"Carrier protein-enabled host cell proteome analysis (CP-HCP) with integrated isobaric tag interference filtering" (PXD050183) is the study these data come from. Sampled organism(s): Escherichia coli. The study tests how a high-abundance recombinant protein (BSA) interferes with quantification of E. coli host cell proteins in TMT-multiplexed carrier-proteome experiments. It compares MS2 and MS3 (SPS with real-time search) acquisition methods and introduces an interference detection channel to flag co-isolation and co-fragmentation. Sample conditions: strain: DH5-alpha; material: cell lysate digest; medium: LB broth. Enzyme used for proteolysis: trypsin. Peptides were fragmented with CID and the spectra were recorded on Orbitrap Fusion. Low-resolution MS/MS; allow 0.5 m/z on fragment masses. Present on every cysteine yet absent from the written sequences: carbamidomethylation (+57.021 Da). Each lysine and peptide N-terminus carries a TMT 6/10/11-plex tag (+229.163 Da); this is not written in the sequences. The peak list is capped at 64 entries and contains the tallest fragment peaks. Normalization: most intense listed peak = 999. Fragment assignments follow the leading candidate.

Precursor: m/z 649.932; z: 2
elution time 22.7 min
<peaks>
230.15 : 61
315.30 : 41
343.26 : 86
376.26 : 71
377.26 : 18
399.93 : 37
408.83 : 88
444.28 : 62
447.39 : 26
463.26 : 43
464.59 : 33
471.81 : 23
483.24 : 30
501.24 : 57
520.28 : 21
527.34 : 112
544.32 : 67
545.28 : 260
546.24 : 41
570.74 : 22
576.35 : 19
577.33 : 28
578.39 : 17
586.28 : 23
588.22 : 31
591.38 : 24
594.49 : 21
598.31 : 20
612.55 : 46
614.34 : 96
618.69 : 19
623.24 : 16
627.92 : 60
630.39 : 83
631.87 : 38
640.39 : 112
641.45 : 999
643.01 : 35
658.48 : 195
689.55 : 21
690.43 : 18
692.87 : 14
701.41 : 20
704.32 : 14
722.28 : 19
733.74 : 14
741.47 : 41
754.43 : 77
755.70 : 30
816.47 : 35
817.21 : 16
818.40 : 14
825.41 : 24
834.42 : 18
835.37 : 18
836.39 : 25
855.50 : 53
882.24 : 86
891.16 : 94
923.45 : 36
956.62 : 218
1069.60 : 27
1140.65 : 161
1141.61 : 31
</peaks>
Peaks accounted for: 376.26 = y1 +K, 447.39 = y2 +A, 544.32 = y3 +P, 754.43 = y5 +LP, 855.50 = y6 +T, 956.62 = y7 +T, 343.26 = b1 +I, 444.28 = b2 +T, 545.28 = b3 +T, 658.48 = b4 +L, 923.45 = b7 +PPA, 640.39 = b4-H2O, 315.30 = a1, 630.39 = a4, 527.34 = b3-H2O or y3-NH3, 377.26 = y1 M+1, 546.24 = b3 M+1
Likeliest peptide: ITTLPPAK
P(correct): 99%
Chemical formula: C55[13C]8H109N11[15N]2O15 | Theoretical neutral mass: 1297.8375 Da | Matched intensity: 37% | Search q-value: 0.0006 | Protein match: Fumarate reductase flavoprotein subunit (frdA, P00363) | Location: 571-578 | Protein's organism: Escherichia coli | Observed mass: 1297.849 Da